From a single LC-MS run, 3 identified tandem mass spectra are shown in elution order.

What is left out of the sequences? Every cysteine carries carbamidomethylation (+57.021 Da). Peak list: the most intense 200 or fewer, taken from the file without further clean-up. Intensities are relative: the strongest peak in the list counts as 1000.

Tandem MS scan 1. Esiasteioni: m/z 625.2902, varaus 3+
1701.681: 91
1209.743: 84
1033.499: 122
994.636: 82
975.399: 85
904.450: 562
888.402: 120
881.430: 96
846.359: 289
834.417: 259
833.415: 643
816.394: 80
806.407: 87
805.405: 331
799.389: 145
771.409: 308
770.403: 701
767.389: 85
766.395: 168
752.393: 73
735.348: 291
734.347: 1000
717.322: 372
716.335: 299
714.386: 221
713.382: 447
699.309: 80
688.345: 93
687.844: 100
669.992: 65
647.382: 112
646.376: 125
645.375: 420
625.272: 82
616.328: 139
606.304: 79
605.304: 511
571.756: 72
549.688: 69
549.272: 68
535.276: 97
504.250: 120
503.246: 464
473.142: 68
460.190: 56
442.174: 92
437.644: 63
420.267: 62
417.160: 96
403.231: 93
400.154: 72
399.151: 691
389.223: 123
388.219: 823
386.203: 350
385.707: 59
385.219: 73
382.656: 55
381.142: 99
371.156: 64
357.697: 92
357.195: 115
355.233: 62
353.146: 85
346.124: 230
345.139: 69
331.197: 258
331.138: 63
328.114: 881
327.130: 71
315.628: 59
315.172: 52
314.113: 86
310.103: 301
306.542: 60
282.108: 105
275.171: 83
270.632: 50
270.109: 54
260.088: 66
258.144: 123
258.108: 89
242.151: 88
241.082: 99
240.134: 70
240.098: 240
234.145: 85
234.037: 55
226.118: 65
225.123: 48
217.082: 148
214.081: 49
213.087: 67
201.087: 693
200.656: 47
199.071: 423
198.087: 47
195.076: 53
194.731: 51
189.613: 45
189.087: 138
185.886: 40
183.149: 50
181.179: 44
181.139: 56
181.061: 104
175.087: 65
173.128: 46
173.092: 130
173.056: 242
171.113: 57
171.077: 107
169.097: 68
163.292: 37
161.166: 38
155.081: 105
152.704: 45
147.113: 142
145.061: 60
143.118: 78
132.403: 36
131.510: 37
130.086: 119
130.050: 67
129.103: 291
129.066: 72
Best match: DGSNKSGAEEQGPIDGPSK via the M+1 peak
Probability: 90%
Also possible: n/a
Modified residues: none
Theoretical neutral mass: 1871.8497 Da
From protein: Trans-Golgi network integral membrane protein 2 (TGOLN2, O43493)
Location: 219-237
Order not fixed by the main ion series: D1-G2, N4-A8
Annotation:
ion	m/z
y1	147.113
y2	234.145
y3	331.197
y4	388.219
y5	503.246
y6	616.328
y7	713.382
y7++	357.195
y8	770.403
y8++	385.707
b2	173.056
b3	260.088
b8	717.322
b9	846.359
b10	975.399
y1-H2O	129.103
y1-NH3	130.086
y8-H2O	752.393
y9-NH3	881.430
b8-H2O	699.309
a2	145.061
int. GAE-H2O	240.098
int. GAE	258.108
int. DGP	270.109
int. SGAE	345.139
y7++ iso1	357.697
y4 iso1	389.223
y5 iso1	504.250
y7 iso1	714.386
y8 iso1	771.409

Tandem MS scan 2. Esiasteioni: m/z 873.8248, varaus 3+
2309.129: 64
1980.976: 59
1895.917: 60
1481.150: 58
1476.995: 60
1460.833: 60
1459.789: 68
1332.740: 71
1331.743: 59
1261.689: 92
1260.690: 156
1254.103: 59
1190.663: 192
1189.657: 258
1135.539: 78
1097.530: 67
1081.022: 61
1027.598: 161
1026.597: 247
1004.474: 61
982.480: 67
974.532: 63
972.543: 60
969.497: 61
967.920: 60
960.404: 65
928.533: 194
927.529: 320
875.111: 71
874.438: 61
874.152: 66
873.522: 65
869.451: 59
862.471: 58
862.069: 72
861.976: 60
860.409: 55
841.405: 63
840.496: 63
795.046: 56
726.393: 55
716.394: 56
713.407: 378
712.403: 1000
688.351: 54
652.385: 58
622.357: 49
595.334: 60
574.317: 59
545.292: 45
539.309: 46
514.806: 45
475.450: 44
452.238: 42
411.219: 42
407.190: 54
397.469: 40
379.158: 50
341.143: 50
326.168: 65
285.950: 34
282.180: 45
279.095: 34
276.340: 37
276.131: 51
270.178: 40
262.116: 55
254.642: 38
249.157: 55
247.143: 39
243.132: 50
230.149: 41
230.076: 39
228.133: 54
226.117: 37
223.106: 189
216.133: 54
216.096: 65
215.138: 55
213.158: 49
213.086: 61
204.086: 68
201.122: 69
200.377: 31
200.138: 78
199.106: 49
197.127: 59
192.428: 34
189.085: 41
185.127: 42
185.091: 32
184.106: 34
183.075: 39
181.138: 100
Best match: STKKEVFNILQAAYVSKPGAQLAR
Probability: 90%
Also possible: n/a
Modified residues: none
Theoretical neutral mass: 2618.4544 Da
Error: -0.7 ppm
From protein: Hepatocyte growth factor receptor (MET, P08581)
Location: 308-331
Order not fixed by the main ion series: S1-T2, K3-E5, V6-L10, P18-R24
Annotation:
ion	m/z
y7	712.403
y8	840.496
y9	927.529
y10	1026.597
y11	1189.657
y11++	595.334
y12	1260.690
y13	1331.743
y14	1459.789
b2	189.085
b5	574.317
int. PGA	226.117
y7 iso1	713.407
y9 iso1	928.533
y10 iso1	1027.598
y11 iso1	1190.663
y12 iso1	1261.689
y13 iso1	1332.740

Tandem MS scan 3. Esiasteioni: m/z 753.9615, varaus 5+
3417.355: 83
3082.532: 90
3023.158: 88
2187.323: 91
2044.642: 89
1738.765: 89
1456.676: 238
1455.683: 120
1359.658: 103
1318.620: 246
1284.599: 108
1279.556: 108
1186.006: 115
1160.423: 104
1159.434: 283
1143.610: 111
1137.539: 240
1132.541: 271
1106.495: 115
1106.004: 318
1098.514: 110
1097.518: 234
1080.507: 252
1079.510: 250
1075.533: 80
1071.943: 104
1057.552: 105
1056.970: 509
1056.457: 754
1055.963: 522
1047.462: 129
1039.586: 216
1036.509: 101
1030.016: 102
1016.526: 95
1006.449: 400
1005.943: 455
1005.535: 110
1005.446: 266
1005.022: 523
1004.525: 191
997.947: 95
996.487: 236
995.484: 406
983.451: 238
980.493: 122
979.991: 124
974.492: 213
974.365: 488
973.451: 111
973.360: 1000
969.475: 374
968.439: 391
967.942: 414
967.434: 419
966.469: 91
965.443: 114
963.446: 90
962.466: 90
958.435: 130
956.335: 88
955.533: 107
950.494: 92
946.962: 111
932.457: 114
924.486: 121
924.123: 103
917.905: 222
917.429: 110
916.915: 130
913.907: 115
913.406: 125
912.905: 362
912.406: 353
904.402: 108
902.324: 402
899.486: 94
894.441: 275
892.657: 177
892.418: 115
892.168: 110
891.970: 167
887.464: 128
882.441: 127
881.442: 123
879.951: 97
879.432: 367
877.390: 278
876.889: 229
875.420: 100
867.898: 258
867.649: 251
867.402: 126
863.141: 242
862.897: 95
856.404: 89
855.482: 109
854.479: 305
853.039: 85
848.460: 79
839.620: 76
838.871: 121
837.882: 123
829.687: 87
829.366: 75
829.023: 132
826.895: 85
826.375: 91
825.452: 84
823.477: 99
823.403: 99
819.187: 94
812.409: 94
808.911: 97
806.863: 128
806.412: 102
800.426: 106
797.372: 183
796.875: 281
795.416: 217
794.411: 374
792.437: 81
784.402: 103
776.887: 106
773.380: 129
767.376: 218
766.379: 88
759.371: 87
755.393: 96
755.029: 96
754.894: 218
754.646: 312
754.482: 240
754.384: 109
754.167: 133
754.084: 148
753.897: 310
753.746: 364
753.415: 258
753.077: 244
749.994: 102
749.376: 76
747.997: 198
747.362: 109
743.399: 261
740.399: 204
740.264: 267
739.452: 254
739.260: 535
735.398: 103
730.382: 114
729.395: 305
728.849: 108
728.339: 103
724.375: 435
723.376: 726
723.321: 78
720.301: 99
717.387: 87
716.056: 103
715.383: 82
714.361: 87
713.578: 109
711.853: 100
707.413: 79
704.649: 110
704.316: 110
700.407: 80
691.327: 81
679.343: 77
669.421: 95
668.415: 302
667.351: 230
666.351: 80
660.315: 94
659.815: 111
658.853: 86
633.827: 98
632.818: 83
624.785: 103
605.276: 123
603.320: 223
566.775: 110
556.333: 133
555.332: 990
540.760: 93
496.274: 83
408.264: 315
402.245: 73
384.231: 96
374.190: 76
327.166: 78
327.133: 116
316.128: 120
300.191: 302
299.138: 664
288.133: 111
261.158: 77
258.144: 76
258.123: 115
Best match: SLVLQRPQTWADCVTWACHHWHTQYSNNIR via the M+1 peak
Probability: 90%
Also possible: n/a
Modified residues: only the fixed ones
Theoretical neutral mass: 3763.7637 Da
From protein: Ubiquitin-like modifier-activating enzyme 1 (UBA1, P22314)
Location: 694-723
Order not fixed by the main ion series: S1-V3, L4-A11, D12-V14, S26-N27, N28-R30
Annotation:
ion	m/z
y3	402.245
y5	603.320
y6	766.379
y7	894.441
y8	995.484
y9	1132.541
y9++	566.775
y10	1318.620
y10++	659.815
y11	1455.683
y11++	728.339
y12++	796.875
y13++	876.889
y14++	912.406
y15++	1005.446
y16++	1055.963
y16+++	704.316
y19+++	829.023
b3	300.191
y3-H2O	384.231
y16-NH3++	1047.462
b16-H2O++	962.466
y10++ iso1	660.315
y16+++ iso1	704.649
y6 iso1	767.376
y12++ iso1	797.372
y13++ iso1	877.390
y14++ iso1	912.905
y14++ iso2	913.406
y14++ iso3	913.907
y8 iso1	996.487
y15++ iso1	1005.943
y15++ iso2	1006.449
y16++ iso1	1056.457
y11 iso1	1456.676

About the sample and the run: This sample is of Homo sapiens origin. The sample: strain: MDA-MB-231; material: conditioned medium (secretome); method: SILAC, Q Exactive. Digest: trypsin. The peptide ions were fragmented by HCD.